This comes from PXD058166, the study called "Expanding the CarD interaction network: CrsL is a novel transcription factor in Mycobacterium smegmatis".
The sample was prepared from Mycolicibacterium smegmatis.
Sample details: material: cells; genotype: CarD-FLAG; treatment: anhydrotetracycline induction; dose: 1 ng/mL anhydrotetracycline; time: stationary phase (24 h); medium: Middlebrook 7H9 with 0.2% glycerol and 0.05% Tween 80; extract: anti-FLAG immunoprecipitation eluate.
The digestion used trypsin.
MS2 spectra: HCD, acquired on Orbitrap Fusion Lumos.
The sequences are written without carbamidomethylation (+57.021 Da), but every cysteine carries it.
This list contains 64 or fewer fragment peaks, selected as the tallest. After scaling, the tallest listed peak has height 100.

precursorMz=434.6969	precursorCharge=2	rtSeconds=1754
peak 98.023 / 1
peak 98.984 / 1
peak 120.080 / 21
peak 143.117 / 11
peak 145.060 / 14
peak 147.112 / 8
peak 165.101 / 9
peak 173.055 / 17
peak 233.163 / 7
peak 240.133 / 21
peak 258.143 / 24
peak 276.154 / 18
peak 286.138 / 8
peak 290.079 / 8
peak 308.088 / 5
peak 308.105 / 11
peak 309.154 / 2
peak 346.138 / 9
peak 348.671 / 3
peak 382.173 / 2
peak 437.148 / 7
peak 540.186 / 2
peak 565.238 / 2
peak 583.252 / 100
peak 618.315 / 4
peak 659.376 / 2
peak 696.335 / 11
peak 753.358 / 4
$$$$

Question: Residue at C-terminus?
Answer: Lysine, K.

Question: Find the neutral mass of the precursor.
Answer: 867.379 Da, from (m/z − 1.00728) × 2.

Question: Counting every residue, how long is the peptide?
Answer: Residues: 7.

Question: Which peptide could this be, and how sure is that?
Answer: DGLFCEK
Estimated probability: 0.99
Other candidates: -

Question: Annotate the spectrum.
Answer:
* 120.080 = immonium F
* 145.060 = a2
* 147.112 = y1
* 173.055 = b2
* 258.143 = a3
* 276.154 = y2
* 286.138 = b3
* 290.079 = internal CE
* 308.105 = internal FC
* 348.671 = y5^2
* 437.148 = internal FCE
* 565.238 = y4-18
* 583.252 = y4
* 696.335 = y5
* 753.358 = y6

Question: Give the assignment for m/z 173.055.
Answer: The signal at m/z 173.055 is annotated b2: the first 2 residues (DG), charge 1+.

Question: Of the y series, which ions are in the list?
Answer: y1, y2, y4, y5 and y6.